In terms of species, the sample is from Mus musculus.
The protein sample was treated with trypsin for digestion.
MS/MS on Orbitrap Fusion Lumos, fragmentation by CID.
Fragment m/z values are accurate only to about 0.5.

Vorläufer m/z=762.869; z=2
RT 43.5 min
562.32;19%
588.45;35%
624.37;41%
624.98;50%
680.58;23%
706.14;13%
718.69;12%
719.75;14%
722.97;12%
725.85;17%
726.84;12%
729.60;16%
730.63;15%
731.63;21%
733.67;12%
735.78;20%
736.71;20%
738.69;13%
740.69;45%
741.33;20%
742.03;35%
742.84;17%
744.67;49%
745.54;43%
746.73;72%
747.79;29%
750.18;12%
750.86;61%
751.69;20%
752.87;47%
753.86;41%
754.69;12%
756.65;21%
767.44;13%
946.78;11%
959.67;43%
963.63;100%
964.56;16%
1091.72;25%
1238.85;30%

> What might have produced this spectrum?
NTAFQPVSFQEEK
Confidence: confident, 99%

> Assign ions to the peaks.
b5 = 562.32 | y5 = 680.58 | y12^2 = 706.14 | y6 = 767.44 | y8 = 963.63 | y8 iso1 = 964.56 | y9 = 1091.72 | y10 = 1238.85

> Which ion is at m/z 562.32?
The peak at m/z 562.32 is the ion b5, which here means the first 5 residues (NTAFQ), charge 1+.

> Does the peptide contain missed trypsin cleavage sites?
Zero missed sites.